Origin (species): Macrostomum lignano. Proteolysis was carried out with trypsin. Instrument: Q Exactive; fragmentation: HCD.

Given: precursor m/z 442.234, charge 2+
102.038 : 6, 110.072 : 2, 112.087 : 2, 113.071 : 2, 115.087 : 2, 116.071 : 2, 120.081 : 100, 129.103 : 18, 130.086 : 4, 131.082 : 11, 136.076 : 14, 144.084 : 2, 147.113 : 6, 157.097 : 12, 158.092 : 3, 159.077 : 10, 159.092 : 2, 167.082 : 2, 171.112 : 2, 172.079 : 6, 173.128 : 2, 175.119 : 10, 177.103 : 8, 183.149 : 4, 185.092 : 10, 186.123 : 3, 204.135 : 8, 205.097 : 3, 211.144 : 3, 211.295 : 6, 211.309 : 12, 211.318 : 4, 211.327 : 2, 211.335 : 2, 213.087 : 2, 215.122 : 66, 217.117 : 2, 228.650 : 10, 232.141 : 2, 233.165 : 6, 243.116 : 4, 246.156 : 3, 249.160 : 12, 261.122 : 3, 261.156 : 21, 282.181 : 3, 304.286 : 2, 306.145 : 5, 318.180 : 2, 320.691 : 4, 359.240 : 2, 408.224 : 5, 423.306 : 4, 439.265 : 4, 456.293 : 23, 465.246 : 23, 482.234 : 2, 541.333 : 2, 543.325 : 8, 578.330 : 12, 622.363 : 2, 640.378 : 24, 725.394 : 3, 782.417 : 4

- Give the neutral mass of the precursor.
  882.453 Da, from (m/z − 1.00728) × 2.

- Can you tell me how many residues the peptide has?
  9 residues.

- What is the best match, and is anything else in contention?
  1. TGFLGFGGK | strong

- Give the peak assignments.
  {"120.08": "F immonium", "465.25": "y5", "261.16": "y3", "129.10": "y1-H2O", "578.33": "y6", "131.08": "a2", "159.08": "b2", "204.14": "y2", "147.11": "y1", "408.22": "y4", "306.15": "b3", "130.09": "y1-NH3", "782.42": "y8", "186.12": "y2-H2O", "725.39": "y7", "318.18": "internal GFL"}